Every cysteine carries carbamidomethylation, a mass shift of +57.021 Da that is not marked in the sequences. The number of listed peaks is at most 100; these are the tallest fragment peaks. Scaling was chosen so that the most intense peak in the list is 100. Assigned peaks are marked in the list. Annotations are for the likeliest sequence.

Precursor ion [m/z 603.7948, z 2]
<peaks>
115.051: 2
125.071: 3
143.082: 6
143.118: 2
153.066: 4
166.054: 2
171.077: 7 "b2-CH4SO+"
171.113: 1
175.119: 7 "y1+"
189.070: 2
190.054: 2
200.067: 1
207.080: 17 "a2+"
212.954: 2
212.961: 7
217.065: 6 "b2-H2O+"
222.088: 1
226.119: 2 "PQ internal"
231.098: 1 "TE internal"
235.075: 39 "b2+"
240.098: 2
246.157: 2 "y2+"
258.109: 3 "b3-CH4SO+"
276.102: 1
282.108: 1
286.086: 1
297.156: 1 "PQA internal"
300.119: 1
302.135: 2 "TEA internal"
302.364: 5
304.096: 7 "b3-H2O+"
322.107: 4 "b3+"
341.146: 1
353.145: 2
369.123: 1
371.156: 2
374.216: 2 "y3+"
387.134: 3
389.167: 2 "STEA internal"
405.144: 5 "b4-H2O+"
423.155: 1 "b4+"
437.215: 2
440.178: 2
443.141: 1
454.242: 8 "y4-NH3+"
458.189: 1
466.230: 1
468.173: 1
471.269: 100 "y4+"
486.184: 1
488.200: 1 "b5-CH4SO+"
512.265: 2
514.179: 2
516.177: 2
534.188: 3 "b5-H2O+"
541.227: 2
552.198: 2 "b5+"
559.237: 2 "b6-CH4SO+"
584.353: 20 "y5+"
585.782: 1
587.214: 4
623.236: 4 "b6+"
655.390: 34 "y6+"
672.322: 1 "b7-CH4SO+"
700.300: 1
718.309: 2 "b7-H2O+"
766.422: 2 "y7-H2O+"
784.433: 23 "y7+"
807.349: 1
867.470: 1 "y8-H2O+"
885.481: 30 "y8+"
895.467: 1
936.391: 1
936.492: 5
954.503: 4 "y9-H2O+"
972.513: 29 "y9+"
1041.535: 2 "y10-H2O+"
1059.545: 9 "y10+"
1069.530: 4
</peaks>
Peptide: M(+15.99)SSTEAIPQAR, 99%
PTMs: oxidation on M1
Molecular formula: C48H83N15O19S
Calculated monoisotopic mass: 1205.5710 Da
Matched intensity: 81%
Cleavages seen: 10 of 10
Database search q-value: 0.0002
Observed mass: 1205.575 Da
Termini: one end was not made by the enzyme
Order taken from the database: none

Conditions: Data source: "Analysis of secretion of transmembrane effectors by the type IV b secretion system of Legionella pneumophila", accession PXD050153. Organism(s): Legionella pneumophila. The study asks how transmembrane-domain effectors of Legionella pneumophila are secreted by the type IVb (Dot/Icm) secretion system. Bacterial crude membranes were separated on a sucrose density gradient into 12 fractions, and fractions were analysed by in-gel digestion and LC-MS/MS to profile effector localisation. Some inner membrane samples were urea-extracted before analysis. Sucrose gradient membrane fractionation into 12 fractions, optional 8 M urea extraction, SDS-PAGE, in-gel trypsin/chymotrypsin digestion; Easy-nLC 1200 reversed phase 57 or 87 min gradient, Q Exactive HF data-dependent HCD. Peptides were generated by digestion with trypsin. The fragments were produced by HCD.